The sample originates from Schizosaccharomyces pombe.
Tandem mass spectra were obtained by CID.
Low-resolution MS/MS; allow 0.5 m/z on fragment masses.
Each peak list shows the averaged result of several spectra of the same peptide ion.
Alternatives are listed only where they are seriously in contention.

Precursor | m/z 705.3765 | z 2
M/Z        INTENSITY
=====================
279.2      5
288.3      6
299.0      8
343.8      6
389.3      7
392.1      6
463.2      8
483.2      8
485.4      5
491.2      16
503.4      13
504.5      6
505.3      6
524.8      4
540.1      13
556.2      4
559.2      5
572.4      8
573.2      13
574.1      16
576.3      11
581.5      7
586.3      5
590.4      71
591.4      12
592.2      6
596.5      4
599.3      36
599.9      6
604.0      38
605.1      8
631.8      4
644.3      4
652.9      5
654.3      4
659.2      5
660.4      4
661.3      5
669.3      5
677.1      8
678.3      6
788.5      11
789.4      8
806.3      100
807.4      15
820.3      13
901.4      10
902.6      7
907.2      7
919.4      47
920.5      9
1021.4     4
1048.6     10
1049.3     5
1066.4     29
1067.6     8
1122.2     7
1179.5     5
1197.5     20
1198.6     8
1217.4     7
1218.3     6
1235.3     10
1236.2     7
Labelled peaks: 288.3 -> y2, 389.3 -> y3, 463.2 -> a4, 491.2 -> b4, 503.4 -> y4, 573.2 -> y5-17, 576.3 -> a5, 586.3 -> b5-18, 590.4 -> y5, 591.4 -> y5 13C, 599.3 -> y10^2, 604.0 -> b5, 605.1 -> b5 13C, 806.3 -> y7, 807.4 -> y7 13C, 820.3 -> b7, 901.4 -> y8-18, 902.6 -> y8-18 13C, 907.2 -> b8, 919.4 -> y8, 920.5 -> y8 13C, 1021.4 -> b9, 1048.6 -> y9-18, 1066.4 -> y9, 1067.6 -> y9 13C, 1179.5 -> y10-18, 1197.5 -> y10, 1198.6 -> y10 13C, 1217.4 -> b11-18, 1218.3 -> b11-18 13C, 1235.3 -> b11, 1236.2 -> b11 13C
Peptide call: LVMFLTDSNTIR 0.99
Mods: none
Formula: C62H104N16O19S
Intensity explained: 73%
Protein match: Lysine--tRNA ligase, cytoplasmic (krs1, Q9UUE6)
Protein positions: 558-569